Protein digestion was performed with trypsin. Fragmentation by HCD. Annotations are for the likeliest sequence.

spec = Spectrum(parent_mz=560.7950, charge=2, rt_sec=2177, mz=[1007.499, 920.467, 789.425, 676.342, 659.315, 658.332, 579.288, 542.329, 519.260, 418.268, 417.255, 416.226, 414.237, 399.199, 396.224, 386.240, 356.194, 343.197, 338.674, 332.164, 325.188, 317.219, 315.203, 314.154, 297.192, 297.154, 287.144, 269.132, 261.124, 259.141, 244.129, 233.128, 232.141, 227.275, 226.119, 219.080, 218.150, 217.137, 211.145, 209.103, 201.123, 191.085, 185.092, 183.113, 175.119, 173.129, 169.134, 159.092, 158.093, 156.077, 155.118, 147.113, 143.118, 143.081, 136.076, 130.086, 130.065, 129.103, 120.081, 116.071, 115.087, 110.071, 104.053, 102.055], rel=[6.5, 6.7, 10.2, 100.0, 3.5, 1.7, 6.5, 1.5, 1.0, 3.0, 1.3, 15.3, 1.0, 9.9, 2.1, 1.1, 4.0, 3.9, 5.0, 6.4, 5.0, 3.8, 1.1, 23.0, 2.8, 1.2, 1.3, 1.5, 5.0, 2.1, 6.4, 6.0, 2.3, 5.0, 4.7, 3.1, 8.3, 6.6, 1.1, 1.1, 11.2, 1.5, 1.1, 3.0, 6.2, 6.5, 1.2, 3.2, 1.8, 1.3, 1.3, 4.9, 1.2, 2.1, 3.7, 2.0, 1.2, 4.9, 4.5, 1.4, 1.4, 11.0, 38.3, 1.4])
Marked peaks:
m/z 676.342: y6
m/z 104.053: imm. M
m/z 314.154: b3-H2O
m/z 416.226: y4
m/z 201.123: b2
m/z 789.425: y7
m/z 399.199: y4-NH3
m/z 920.467: y8
m/z 579.288: y5
m/z 1007.499: y9
m/z 173.129: a2
m/z 332.164: b3
m/z 175.119: y1
m/z 233.128: int PY-CO
m/z 261.124: int PY
m/z 338.674: y6^2
m/z 136.076: imm. Y
m/z 659.315: y6-NH3
m/z 219.080: int SM
m/z 183.113: b2-H2O
m/z 232.141: y2
m/z 158.093: y1-NH3
m/z 658.332: y6-H2O
m/z 191.085: int SM-CO
m/z 211.145: int LP
m/z 185.092: int PS
Best candidate: LSMLPYPSGR
ID confidence: firm, 99%
PTMs: none
Monoisotopic mass: 1119.5747 Da
Precursor mass error: +0.7 ppm
Intensity explained: 72%
Bonds covered: 8 of 9
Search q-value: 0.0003
Precursor neutral mass: 1119.575 Da
Residues the ladder does not order: P7-S8